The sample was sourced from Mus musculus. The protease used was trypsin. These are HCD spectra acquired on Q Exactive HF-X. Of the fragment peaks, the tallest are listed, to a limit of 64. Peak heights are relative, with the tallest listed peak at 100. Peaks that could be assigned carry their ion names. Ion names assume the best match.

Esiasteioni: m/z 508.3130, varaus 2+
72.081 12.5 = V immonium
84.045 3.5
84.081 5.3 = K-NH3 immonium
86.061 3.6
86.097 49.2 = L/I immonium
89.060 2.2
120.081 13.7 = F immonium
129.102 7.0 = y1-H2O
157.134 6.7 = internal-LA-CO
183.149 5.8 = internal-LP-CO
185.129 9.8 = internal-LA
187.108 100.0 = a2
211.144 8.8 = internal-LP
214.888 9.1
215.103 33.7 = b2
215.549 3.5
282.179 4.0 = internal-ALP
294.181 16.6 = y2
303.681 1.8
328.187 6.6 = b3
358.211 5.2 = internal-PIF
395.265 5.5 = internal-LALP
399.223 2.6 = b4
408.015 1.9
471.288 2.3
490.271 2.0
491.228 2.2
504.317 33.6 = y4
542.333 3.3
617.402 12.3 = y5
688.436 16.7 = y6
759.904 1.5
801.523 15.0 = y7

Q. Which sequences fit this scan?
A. DVLALPIFK
P(correct): 0.99
Lower-ranked matches: none